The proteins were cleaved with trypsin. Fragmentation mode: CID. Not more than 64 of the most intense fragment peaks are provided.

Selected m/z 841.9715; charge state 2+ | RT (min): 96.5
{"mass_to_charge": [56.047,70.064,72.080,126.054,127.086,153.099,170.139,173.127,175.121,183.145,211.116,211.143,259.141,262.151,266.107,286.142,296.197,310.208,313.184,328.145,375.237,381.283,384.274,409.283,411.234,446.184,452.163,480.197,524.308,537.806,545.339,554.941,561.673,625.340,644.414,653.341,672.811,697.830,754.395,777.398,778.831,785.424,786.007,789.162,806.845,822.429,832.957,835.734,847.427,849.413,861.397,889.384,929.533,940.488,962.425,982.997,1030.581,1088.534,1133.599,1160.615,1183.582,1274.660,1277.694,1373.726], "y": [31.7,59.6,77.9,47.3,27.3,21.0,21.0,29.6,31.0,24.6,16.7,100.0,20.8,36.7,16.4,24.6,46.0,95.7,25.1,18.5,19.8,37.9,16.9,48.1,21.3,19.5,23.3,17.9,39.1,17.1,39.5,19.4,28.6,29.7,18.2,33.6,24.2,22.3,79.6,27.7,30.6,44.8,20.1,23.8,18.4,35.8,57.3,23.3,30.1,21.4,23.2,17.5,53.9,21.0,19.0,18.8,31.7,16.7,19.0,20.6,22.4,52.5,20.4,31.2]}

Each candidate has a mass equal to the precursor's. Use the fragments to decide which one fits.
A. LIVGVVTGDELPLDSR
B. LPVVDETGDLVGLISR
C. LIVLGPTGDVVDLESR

B fits best. Matched b and y ion counts: 3 for A, 16 for B and 3 for C.

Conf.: very strong
Ions assigned: [(175.121, "y1 +R"), (262.151, "y2 +S"), (375.237, "y3 +I"), (545.339, "y5 +GL"), (644.414, "y6 +V"), (929.533, "y9 +GDL"), (1030.581, "y10 +T"), (1274.660, "y12 +DE"), (1373.726, "y13 +V"), (785.424, "y15++ +PV"), (211.143, "b2 +LP"), (310.208, "b3 +V"), (409.283, "b4 +V"), (524.308, "b5 +D"), (653.341, "b6 +E"), (754.395, "b7 +T"), (381.283, "a4"), (832.957, "parent-H2O++"), (296.197, "internal-PVV"), (70.064, "P immonium"), (72.080, "V immonium")]